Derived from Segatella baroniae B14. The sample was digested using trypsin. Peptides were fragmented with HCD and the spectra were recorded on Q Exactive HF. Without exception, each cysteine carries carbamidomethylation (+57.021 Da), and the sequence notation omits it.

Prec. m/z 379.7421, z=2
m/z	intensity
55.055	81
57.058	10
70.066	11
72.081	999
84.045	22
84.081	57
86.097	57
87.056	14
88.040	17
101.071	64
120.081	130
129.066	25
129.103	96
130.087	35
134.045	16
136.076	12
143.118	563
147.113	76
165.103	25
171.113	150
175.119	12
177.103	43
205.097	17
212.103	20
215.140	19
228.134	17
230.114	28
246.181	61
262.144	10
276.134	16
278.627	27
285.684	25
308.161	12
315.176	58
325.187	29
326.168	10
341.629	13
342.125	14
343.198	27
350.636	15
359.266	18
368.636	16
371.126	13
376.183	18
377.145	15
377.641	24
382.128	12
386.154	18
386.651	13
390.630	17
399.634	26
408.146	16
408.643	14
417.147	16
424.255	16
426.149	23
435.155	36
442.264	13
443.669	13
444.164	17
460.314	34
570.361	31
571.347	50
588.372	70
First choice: AVQTIVK [50%]; else AVQTLVK [50%]
Peak identities, taking the likeliest candidate:
55.055	81	unassigned
57.058	10	unassigned
70.066	11	unassigned
72.081	999	imm. V
84.045	22	imm. Q-NH3
84.081	57	imm. K-NH3
86.097	57	imm. L/I
87.056	14	unassigned
88.040	17	unassigned
101.071	64	imm. Q
120.081	130	unassigned
129.066	25	unassigned
129.103	96	y1-H2O
130.087	35	y1-NH3
134.045	16	unassigned
136.076	12	unassigned
143.118	563	a2
147.113	76	y1
165.103	25	unassigned
171.113	150	b2
175.119	12	unassigned
177.103	43	unassigned
205.097	17	unassigned
212.103	20	internal-QT-H2O
215.140	19	internal-TI
228.134	17	internal-VQ
230.114	28	internal-QT
246.181	61	y2
262.144	10	unassigned
276.134	16	unassigned
278.627	27	unassigned
285.684	25	y5-H2O²⁺
308.161	12	unassigned
315.176	58	unassigned
325.187	29	internal-QTI-H2O
326.168	10	unassigned
341.629	13	unassigned
342.125	14	unassigned
343.198	27	internal-QTI
350.636	15	unassigned
359.266	18	y3
368.636	16	unassigned
371.126	13	unassigned
376.183	18	unassigned
377.145	15	unassigned
377.641	24	unassigned
382.128	12	unassigned
386.154	18	unassigned
386.651	13	unassigned
390.630	17	unassigned
399.634	26	unassigned
408.146	16	unassigned
408.643	14	unassigned
417.147	16	unassigned
424.255	16	unassigned
426.149	23	unassigned
435.155	36	unassigned
442.264	13	internal-VQTI
443.669	13	unassigned
444.164	17	unassigned
460.314	34	y4
570.361	31	y5-H2O
571.347	50	y5-NH3
588.372	70	y5